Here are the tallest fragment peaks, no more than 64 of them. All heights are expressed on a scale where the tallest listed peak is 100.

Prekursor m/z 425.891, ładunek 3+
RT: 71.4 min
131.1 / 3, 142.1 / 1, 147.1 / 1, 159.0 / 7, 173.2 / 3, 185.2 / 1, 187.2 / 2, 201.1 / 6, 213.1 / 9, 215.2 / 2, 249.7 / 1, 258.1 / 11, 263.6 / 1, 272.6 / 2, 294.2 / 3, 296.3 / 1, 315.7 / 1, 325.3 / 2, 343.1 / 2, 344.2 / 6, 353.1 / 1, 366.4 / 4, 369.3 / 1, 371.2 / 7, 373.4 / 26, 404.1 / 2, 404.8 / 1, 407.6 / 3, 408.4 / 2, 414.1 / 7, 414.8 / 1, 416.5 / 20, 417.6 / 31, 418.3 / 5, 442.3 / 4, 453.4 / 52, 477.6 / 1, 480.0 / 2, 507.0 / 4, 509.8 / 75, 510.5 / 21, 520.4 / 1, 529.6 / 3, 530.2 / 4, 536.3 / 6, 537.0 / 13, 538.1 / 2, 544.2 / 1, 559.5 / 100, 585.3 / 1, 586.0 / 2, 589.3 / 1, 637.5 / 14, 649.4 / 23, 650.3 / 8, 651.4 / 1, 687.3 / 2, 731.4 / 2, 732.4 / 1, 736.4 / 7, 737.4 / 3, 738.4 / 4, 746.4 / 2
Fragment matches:
344.2 → y7^2
417.6 → y8^2 +F
453.4 → y9^2 +A
509.8 → y10^2 +I
559.5 → y11^2 +V
373.4 → y11^3
159.0 → b2 +SA
258.1 → b3 +V
371.2 → b4 +I
442.3 → b5 +A
215.2 → y2-NH3
131.1 → a2
Best match: SAVIAFGGGFHGR
Confidence: 0.99
Next best: nothing close
Modifications: none | Elemental formula: C58H86N18O15 | Share of listed intensity explained: 60% | Bond coverage: 5 of 12 | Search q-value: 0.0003

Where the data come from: The digesting enzyme was trypsin. Spectra were recorded on LTQ Orbitrap using CID fragmentation. Expect fragment mass errors of up to 0.5 m/z.